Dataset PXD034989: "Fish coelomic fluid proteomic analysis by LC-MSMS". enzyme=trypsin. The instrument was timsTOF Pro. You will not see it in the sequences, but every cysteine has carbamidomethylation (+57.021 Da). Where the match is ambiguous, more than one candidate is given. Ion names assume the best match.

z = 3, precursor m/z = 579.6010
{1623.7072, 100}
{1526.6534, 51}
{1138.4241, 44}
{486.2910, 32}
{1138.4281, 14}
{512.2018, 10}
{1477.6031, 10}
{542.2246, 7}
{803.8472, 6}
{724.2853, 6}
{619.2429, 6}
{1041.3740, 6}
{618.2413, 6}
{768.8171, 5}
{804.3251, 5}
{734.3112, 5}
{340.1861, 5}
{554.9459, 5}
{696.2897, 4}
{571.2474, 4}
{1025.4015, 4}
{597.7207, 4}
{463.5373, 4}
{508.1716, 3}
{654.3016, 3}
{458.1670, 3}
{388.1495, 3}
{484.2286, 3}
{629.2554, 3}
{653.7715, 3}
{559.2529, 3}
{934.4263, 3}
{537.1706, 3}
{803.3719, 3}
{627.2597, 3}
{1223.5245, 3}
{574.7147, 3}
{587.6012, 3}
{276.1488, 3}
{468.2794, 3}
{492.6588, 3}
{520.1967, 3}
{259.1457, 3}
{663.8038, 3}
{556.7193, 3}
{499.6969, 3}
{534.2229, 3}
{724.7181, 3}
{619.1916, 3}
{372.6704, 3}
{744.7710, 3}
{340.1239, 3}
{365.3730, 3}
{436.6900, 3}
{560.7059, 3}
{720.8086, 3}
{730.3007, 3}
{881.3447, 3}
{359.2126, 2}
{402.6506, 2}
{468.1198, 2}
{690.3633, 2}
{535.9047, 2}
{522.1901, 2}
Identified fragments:
* 276.15 = b5-H2O 2+
* 340.19 = internal-PLE
* 468.28 = y4-H2O
* 486.29 = y4
* 571.25 = internal-PSDRD
* 734.31 = internal-PSDRDY
* 803.37 = y7
* 803.85 = y14-NH3 2+
* 934.43 = b8
* 1526.65 = y13
* 1623.71 = y14
First choice: IPSDRDYSSDDPLEK
Posterior probability: 90%
Could also be: none
Elemental formula: C73H113N19O30 | Matched intensity: 47% | Protein match: Complement C3-like (LOC109052108, A0A9Q9YH83) | Protein positions: 90-104 | Precursor neutral mass: 1735.781 Da | Residues whose order the peaks leave open: S3-S8, S9-D11, P12-K15